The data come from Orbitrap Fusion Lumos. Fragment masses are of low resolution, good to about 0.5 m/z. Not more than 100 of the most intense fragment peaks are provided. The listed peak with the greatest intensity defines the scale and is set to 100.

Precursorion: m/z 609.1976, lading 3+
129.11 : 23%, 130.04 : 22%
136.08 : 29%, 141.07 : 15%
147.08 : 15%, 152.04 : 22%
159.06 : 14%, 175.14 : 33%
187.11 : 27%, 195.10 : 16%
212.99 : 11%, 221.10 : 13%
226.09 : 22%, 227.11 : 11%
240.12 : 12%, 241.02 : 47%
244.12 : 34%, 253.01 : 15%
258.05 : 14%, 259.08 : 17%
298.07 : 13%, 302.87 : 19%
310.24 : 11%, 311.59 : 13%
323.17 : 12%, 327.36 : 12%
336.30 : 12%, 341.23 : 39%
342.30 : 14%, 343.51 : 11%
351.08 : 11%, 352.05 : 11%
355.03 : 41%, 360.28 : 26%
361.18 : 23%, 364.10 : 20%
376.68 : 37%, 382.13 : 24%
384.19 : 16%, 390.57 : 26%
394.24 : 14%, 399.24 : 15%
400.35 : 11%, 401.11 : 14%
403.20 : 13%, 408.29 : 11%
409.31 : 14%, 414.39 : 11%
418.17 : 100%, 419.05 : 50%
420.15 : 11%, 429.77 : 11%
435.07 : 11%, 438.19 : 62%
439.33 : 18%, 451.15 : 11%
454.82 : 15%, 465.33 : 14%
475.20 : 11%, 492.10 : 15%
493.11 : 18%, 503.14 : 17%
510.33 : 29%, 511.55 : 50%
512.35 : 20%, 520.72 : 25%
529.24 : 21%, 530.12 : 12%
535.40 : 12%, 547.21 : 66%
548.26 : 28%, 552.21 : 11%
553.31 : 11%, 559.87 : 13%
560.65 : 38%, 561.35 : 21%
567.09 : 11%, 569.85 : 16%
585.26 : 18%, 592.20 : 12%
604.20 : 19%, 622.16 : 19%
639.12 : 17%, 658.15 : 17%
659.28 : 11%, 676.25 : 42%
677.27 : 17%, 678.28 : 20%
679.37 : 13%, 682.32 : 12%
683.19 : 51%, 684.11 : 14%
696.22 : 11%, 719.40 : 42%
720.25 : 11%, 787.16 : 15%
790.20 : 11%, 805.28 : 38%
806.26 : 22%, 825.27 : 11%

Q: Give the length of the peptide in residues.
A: It contains 16 residues.

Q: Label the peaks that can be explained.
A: 175.14: y1 | 351.08: b4-H3PO4 | 361.18: y3 | 401.11: y4-NH3 | 418.17: y4 | 511.55: b9++ | 529.24: y5-H2O | 547.21: y5 | 548.26: y5 isotope | 560.65: y10++ | 676.25: y6 | 677.27: y6 isotope | 805.28: y7 | 806.26: y7 isotope

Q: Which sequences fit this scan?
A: GS[Phospho]GS[Phospho]EQEGEEEEGGER - near certain, 99%